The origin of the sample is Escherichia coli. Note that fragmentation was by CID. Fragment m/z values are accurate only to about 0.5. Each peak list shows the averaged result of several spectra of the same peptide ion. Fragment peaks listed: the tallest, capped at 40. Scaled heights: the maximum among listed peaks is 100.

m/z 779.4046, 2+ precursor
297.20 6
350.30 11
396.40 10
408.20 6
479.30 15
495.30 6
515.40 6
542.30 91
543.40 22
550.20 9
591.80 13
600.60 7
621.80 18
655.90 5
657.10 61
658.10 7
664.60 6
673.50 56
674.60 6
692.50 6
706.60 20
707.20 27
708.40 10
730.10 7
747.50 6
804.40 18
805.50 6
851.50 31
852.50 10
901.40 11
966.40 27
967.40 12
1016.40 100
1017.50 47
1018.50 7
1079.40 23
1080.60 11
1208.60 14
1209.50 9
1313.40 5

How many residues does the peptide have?
Its length is 14 residues.

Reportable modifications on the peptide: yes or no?
Negative.

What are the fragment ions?
350.30 (b3), 479.30 (b4), 542.30 (y5), 543.40 (y5 isotope), 657.10 (y6 or b12++), 673.50 (y12++), 706.60 (b13++), 707.20 (b6), 730.10 (y13++), 851.50 (y8), 852.50 (y8 isotope), 901.40 (b8), 966.40 (y9), 967.40 (y9 isotope), 1016.40 (b9), 1017.50 (b9 isotope), 1079.40 (y10), 1080.60 (y10 isotope), 1208.60 (y11), 1209.50 (y11 isotope)

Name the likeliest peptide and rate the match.
- VIHEIDGHDPQAVK - 0.99

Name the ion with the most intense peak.
Assignment for m/z 1016.40: b9, i.e. the first 9 residues (VIHEIDGHD), charge 1+.